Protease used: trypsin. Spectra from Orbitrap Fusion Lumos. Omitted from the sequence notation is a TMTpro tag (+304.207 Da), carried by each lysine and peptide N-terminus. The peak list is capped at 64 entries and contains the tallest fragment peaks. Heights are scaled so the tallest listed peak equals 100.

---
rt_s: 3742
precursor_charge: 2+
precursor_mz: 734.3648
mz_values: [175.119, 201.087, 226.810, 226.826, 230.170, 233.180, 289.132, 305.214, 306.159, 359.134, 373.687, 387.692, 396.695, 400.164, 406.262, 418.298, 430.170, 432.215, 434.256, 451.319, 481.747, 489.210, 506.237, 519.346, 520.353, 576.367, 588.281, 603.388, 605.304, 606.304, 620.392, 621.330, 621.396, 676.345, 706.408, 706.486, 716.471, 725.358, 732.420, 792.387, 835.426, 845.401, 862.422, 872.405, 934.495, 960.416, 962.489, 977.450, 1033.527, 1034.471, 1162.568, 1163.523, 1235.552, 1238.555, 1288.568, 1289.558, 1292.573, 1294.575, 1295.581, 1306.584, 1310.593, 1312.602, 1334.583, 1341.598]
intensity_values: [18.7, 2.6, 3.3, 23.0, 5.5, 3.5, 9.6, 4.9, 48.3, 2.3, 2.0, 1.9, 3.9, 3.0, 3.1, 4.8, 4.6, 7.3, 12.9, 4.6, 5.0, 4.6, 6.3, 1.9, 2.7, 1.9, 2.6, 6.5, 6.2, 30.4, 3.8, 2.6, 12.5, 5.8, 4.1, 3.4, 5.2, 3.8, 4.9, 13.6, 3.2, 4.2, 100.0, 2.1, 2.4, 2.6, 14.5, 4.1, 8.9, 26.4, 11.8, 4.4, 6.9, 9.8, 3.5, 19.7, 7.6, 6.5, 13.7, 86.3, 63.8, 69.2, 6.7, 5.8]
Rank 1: EGDWAVAEMR
Match probability: 99%
Competing matches: none
Modifications: only the fixed ones | Formula: C57[13C]7H99N15[15N]2O20S | Theoretical neutral mass: 1466.7149 Da | Mass error: +0.1 ppm | Bond coverage: 9 of 9 | Measured neutral mass: 1466.715 Da | Order not shown by the fragments: none
Assignments:
- y1, 175.119
- int AE, 201.087
- y2-NH3, 289.132
- cleaved tag, 305.214
- y2, 306.159
- int GDW, 359.134
- a1, 406.262
- int GDWA, 430.170
- b1, 434.256
- y4-NH3, 489.210
- y4, 506.237
- y5-NH3, 588.281
- y5, 605.304
- b3, 606.304
- y6, 676.345
- parent-H2O²⁺, 725.358
- b4, 792.387
- y7, 862.422
- a6, 934.495
- y8-NH3, 960.416
- b6, 962.489
- y8, 977.450
- b7, 1033.527
- y9, 1034.471
- b8, 1162.568